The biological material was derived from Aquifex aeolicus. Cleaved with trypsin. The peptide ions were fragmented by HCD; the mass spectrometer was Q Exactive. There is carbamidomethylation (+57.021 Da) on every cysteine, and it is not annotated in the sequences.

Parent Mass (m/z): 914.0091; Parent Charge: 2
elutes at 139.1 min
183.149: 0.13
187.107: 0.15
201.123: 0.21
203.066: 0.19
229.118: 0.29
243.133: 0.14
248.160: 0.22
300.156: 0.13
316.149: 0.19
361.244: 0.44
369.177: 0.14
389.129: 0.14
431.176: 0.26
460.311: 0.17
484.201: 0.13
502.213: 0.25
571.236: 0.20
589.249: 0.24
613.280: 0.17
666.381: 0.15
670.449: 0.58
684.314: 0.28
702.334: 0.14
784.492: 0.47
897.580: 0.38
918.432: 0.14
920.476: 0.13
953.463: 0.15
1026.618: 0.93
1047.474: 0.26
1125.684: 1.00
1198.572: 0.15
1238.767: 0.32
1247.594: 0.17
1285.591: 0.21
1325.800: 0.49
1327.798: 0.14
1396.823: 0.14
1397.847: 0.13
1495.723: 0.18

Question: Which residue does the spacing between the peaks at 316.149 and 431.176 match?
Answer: They sit 115.027 apart, and that matches aspartate (D) (residue mass 115.027).

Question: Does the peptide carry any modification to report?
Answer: No, none.

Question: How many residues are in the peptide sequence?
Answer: 17 residues long.

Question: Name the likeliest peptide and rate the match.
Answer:
- SDLDASLVEINPLVLTK (very high)

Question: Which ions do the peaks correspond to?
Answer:
201.123: int. SL
203.066: b2
229.118: int. DL
243.133: int. EI
248.160: y2
300.156: int. LDA
316.149: b3
361.244: y3
431.176: b4
460.311: y4
484.201: b5-H2O
502.213: b5
571.236: b6-H2O
589.249: b6
670.449: y6
684.314: b7-H2O
702.334: b7
784.492: y7
897.580: y8
1026.618: y9
1125.684: y10
1238.767: y11
1325.800: y12